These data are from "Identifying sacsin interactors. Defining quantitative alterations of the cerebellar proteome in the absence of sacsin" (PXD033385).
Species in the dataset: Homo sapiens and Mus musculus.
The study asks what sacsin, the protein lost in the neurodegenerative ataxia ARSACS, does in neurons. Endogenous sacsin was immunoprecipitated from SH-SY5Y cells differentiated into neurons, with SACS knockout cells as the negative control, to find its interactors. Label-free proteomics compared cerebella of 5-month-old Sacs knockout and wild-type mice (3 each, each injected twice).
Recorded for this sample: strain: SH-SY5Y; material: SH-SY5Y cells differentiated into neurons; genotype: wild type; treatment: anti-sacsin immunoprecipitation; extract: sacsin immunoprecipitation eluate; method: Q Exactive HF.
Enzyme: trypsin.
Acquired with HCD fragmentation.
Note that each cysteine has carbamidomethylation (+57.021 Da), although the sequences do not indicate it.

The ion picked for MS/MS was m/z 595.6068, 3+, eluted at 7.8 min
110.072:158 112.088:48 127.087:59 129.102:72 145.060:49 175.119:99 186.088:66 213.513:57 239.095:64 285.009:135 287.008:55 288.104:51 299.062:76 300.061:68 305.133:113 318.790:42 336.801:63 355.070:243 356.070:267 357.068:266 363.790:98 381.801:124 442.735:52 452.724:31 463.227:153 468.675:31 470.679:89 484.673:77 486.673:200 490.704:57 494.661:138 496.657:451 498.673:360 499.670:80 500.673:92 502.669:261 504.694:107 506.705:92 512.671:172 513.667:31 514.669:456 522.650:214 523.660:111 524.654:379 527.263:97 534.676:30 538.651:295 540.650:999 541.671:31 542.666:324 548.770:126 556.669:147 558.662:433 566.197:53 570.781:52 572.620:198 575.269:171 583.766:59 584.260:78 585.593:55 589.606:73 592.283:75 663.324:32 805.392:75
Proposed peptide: QGSGSGQSPGHGQ[Deamidated]RGSGSR (possible)
Precursor neutral mass: 1783.799 Da
Fragment assignments: Imm-H 110.072; Imm-R-NH3 112.088; y1 175.119; b2 186.088; y5 463.227; y11++ 548.770; y12-NH3++ 583.766; p-H2O+++ 589.606; y12++ 592.283; y8 805.392